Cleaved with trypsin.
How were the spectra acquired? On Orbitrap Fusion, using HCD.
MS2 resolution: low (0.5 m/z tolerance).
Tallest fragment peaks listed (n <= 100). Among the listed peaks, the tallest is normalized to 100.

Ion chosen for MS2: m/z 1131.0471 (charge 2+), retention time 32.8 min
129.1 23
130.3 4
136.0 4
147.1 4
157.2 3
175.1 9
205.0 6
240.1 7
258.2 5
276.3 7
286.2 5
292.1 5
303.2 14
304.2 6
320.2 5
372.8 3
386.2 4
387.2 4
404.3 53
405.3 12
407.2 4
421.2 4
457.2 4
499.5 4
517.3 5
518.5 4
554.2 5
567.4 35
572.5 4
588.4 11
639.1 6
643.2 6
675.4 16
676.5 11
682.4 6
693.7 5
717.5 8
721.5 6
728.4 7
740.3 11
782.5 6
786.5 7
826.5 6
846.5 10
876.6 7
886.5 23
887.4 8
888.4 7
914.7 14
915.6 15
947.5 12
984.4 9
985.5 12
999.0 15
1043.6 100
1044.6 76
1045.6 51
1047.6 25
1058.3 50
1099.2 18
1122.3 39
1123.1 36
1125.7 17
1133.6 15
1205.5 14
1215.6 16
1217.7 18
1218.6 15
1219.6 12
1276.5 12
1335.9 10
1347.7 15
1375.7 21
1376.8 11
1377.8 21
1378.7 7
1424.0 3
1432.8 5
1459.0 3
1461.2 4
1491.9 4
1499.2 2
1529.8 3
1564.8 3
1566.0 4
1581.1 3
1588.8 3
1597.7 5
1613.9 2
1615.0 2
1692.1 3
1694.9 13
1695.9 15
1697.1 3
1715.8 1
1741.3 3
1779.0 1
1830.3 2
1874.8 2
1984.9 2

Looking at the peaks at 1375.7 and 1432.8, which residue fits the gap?
The two peaks differ by 57.1; this matches glycine (G), residue mass 57.0.

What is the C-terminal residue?
The residue is lysine (K).

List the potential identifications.
FGVQSERQDSAAVGFDYKEK
Estimated confidence: high, 99%
Alternative assignments: nothing close

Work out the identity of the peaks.
147.1 is y1 +K, 404.3 is y3 +KE, 567.4 is y4 +Y, 682.4 is y5 +D, 886.5 is y7 +GF, 985.5 is y8 +V, 1613.9 is y14, 205.0 is b2 +FG, 304.2 is b3 +V, 1047.6 is b9, 1205.5 is b11 +SA, 1276.5 is b12 +A, 1375.7 is b13 +V, 1432.8 is b14 +G, 1694.9 is b16 +FD, 1058.3 is b19^2 +YKE, 129.1 is y1-H2O, 258.2 is y2-H2O, 386.2 is y3-H2O, 387.2 is y3-NH3, 286.2 is b3-H2O, 786.5 is b7-H2O, 1347.7 is a13, 915.6 is b8-NH3 or y16^2, 1122.3 is p-H2O^2, 136.0 is imm. Y, 405.3 is y3 isotope, 887.4 is y7 isotope, 1376.8 is b13 isotope, 1615.0 is y14 isotope, 1695.9 is b16 isotope

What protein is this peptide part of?
Src substrate cortactin (CTTN, Q14247), residues 273 to 292.

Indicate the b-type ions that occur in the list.
b2, b3, b9, b11, b12, b13, b14, b16 and b19.